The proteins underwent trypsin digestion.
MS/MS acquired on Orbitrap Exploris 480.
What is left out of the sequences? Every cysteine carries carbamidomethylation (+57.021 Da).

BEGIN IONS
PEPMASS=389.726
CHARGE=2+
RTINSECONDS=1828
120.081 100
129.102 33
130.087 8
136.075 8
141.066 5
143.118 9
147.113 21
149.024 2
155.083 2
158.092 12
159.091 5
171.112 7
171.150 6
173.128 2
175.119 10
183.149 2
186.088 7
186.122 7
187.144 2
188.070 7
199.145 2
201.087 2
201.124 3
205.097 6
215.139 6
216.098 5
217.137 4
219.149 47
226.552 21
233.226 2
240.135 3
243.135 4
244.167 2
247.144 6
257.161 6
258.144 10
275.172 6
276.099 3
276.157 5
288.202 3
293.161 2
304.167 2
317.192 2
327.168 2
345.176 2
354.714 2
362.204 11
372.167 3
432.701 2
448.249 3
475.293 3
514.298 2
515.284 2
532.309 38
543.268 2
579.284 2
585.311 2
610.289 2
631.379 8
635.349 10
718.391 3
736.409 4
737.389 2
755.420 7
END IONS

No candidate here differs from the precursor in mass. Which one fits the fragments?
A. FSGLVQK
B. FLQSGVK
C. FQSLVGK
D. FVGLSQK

It's D: FVGLSQK. A count of matched b and y ions gives 4 for A, 2 for B, 2 for C and 8 for D.

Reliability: very strong, 99%
Peak labels:
120.081  immonium F
129.102  y1-H2O
130.087  y1-NH3
143.118  int(GL-CO)
147.113  y1
171.112  int(GL)
173.128  int(LS-CO)
201.124  int(LS)
216.098  int(SQ)
219.149  a2
247.144  b2
257.161  y2-H2O
258.144  y2-NH3
275.172  y2
304.167  b3
345.176  y3-NH3
362.204  y3
475.293  y4
514.298  y5-H2O
515.284  y5-NH3
532.309  y5
631.379  y6